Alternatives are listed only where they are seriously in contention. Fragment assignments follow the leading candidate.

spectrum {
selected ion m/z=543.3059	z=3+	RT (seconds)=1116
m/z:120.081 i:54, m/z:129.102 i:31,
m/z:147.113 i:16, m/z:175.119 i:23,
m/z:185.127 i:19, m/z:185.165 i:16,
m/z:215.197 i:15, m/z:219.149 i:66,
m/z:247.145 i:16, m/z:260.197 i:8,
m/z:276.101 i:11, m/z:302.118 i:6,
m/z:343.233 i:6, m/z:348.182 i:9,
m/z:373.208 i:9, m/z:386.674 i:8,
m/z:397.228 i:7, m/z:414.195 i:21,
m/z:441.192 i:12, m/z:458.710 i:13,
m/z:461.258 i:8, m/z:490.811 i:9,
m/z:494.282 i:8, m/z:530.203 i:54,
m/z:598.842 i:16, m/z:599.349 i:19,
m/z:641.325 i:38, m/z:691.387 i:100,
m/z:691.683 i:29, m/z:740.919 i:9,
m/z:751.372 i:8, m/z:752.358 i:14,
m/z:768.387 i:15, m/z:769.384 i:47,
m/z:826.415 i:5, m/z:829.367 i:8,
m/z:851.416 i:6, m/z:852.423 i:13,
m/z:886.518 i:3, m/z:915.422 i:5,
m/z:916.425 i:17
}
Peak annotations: 175.119 is y1 +R, 490.811 is y9^2+, 598.842 is y11^2+ +SE, 691.387 is y13^2+ +GQ, 461.258 is y13^3+, 740.919 is y14^2+ +V, 494.282 is y14^3+, 247.145 is b2 +FV, 219.149 is a2, 120.081 is immonium F, 599.349 is y11^2+ M+1
Likeliest peptide: FVGQSEGKKPRPAAR [0.90]
Elemental formula: C71H118N24O20; Source protein: SAFB-like transcription modulator (Sltm, Q8CH25); Taxon: Mus musculus; Neutral mass: 1626.896 Da; Residues the ladder does not order: G3-Q4, S5-E6, G7-A14

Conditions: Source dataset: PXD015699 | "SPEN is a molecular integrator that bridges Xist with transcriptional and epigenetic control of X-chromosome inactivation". Organism: Mus musculus. The sample: material: nuclear extract; extract: GFP-trap immunoprecipitate. The protease here was trypsin. Setup: Q Exactive HF-X, HCD.